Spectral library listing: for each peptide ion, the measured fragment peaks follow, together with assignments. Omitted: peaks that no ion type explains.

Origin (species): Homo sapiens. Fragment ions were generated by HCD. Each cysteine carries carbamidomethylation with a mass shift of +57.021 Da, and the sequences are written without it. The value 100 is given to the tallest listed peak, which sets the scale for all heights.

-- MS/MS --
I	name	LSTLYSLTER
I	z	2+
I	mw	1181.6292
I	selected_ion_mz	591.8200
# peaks
pk 768.3956 100 <y6> / pk 605.3265 47 <y5> / pk 482.7593 40 <y8-18^2> / pk 223.1080 35 <YS-28 internal> / pk 284.1609 25 <b3-18> / pk 982.5221 23 <y8>
pk 881.4739 21 <y7> / pk 1069.5494 14 <y9> / pk 201.1238 13 <b2> / pk 405.2111 10 <y3> / pk 397.2461 10 <b4-18> / pk 251.1032 10 <YS internal>
pk 187.1444 9 <TL-28 internal> / pk 518.2961 9 <y4> / pk 302.1714 9 <b3> / pk 173.1290 7 <a2> / pk 387.2612 7 <a4> / pk 215.1394 7 <TL internal>
pk 197.1290 7 <TL-18 internal> / pk 415.2555 5 <b4> / pk 582.8171 5 <prec-18^2> / pk 136.0761 5 <immonium Y> / pk 647.3364 5 <b6-18> / pk 175.1195 4 <y1>
pk 491.7661 3 <y8^2> / pk 441.2413 3 <y7^2> / pk 465.2365 3 <STLY internal> / pk 304.1622 3 <y2> / pk 560.3106 3 <b5-18> / pk 578.3199 3 <b5>
pk 550.3242 3 <a5>
Estimated probability: 99%

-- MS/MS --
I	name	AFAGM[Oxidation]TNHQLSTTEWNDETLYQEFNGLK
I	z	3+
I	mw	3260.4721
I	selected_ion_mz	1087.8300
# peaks
pk 998.4999 100 <y8> / pk 835.4380 44 <y7> / pk 1212.6316 43 <y10> / pk 1111.5833 42 <y9> / pk 707.3751 34 <y6> / pk 159.0926 33 <immonium W>
pk 578.3325 29 <y5> / pk 1505.6932 27 <b14> / pk 431.2631 21 <y4> / pk 120.0815 19 <immonium F> / pk 1456.7115 17 <y12> / pk 1570.7490 17 <y13>
pk 1341.6870 17 <y11> / pk 818.4077 16 <y7-17> / pk 317.2198 16 <y3> / pk 215.1396 15 <TL internal> / pk 1174.5265 15 <b11> / pk 974.4224 15 <b9>
pk 191.1192 15 <a2> / pk 219.1144 15 <b2> / pk 187.1456 14 <TL-28 internal> / pk 147.1134 11 <y1> / pk 301.1303 10 <WN internal> / pk 679.8164 9 <b13-18^2>
pk 753.3496 8 <b14^2> / pk 136.0764 7 <immonium Y> / pk 1275.5825 7 <b12> / pk 744.3334 7 <b14-18^2> / pk 1023.5082 7 <b10-64> / pk 230.0785 7 <ND internal>
pk 1156.5275 6 <b11-18> / pk 1195.6096 4 <y10-17> / pk 130.0868 4 <y1-17> / pk 629.2971 4 <b12-18^2> / pk 587.7713 4 <b11^2>
Estimated probability: 90%

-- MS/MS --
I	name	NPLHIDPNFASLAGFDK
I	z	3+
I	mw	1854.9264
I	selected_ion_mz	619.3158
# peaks
pk 737.3815 100 <y7> / pk 537.2662 62 <y5> / pk 901.4504 61 <b8> / pk 690.3541 50 <b6> / pk 808.4190 48 <y8> / pk 466.2230 48 <y4>
pk 524.7622 30 <b9^2> / pk 212.1029 26 <b2> / pk 787.4059 23 <b7> / pk 262.1394 13 <y2> / pk 173.1279 11 <SL-28 internal> / pk 955.4869 11 <y9>
pk 409.2092 11 <y3> / pk 673.3350 10 <b6-17> / pk 366.1777 10 <HID internal> / pk 185.1270 10 <LA internal> / pk 526.2578 9 <y10-18^2> / pk 201.1231 9 <SL internal>
pk 516.2509 9 <b9-17^2> / pk 329.1809 8 <SLAG internal> / pk 147.1131 7 <y1> / pk 272.1612 6 <ASL internal> / pk 251.1498 6 <LH internal> / pk 159.0761 6 <AS internal>
pk 242.1482 6 <LAG internal> / pk 157.1340 6 <LA-28 internal> / pk 327.1280 6 <DPN internal>
Estimated probability: 99%

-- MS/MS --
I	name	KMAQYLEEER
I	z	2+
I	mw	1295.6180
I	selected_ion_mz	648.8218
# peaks
pk 1037.4983 100 <y8> / pk 1168.5396 66 <y9> / pk 838.3994 47 <y6> / pk 966.4589 30 <y7> / pk 675.3350 24 <y5> / pk 304.1635 23 <y2>
pk 640.3083 19 <prec-17^2> / pk 175.1204 14 <y1> / pk 562.2531 13 <y4> / pk 433.2072 12 <y3> / pk 949.4387 9 <y7-17> / pk 260.1445 8 <b2>
pk 243.1172 6 <b2-17> / pk 442.2148 6 <b4-17> / pk 331.1820 5 <b3> / pk 200.1037 4 <AQ internal> / pk 313.1710 4 <b3-18> / pk 242.1333 4 <b2-18>
pk 331.1456 4 <MAQ internal> / pk 864.4360 4 <b7> / pk 363.1699 4 <AQY internal> / pk 735.3920 4 <b6> / pk 605.2808 3 <b5-17> / pk 639.8137 2 <prec-18^2>
pk 622.3102 2 <b5> / pk 136.0767 2 <immonium Y> / pk 476.2567 2 <AQYL internal> / pk 474.7302 2 <y7-18^2> / pk 203.0863 2 <MA internal> / pk 158.0930 2 <y1-17>
Estimated probability: 99%

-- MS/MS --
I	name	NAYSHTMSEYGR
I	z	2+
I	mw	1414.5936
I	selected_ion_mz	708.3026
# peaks
pk 1067.4584 100 <y9> / pk 843.3687 93 <y7> / pk 742.3184 58 <y6> / pk 980.4277 56 <y8> / pk 699.7964 55 <prec-17^2> / pk 136.0760 50 <immonium Y>
pk 186.0877 50 <b2> / pk 615.7639 46 <y10^2> / pk 349.1515 42 <b3> / pk 699.3019 41 <prec-18^2> / pk 158.0928 40 <a2> / pk 490.7167 37 <y8^2>
pk 1230.5312 35 <y10> / pk 395.2050 31 <y3> / pk 534.2336 28 <y9^2> / pk 481.7137 27 <y8-18^2> / pk 175.1192 24 <y1> / pk 110.0719 23 <immonium H>
pk 525.2305 18 <y9-18^2> / pk 656.2759 18 <b6-18> / pk 651.2886 17 <y11^2> / pk 606.7568 17 <y10-18^2> / pk 674.2875 15 <b6> / pk 225.0990 15 <SH internal>
pk 573.2421 14 <b5> / pk 1049.4470 13 <y9-18> / pk 545.2454 10 <a5> / pk 332.1233 10 <b3-17> / pk 436.1808 9 <b4> / pk 232.1400 8 <y2>
pk 251.1023 8 <YS internal> / pk 239.1136 8 <HT internal>
Estimated probability: 99%

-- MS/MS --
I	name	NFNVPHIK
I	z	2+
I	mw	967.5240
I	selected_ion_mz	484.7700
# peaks
pk 494.3097 100 <y4> / pk 234.1242 81 <a2> / pk 707.4210 61 <y6> / pk 262.1191 43 <b2> / pk 120.0813 39 <immonium F> / pk 235.1195 33 <PH internal>
pk 593.3781 19 <y5> / pk 376.1621 18 <b3> / pk 147.1131 13 <y1> / pk 129.1026 13 <y1-18> / pk 348.2039 12 <PHI internal> / pk 397.2563 11 <y3>
pk 260.1974 11 <y2> / pk 690.3939 11 <y6-17> / pk 197.1288 10 <VP internal> / pk 245.0927 10 <b2-17> / pk 130.0866 8 <y1-17> / pk 359.1356 8 <b3-17>
pk 854.4941 7 <y7> / pk 448.2294 5 <NVPH internal> / pk 251.1510 5 <HI internal> / pk 475.2309 5 <b4> / pk 427.7484 5 <y7^2> / pk 110.0719 4 <immonium H>
pk 207.1242 4 <PH-28 internal> / pk 186.1237 3 <NV-28 internal> / pk 358.1541 2 <b3-18> / pk 447.2360 2 <a4> / pk 419.2368 2 <y7-17^2> / pk 822.4328 2 <b7>
pk 214.1185 2 <NV internal> / pk 223.1554 2 <HI-28 internal>
Estimated probability: 99%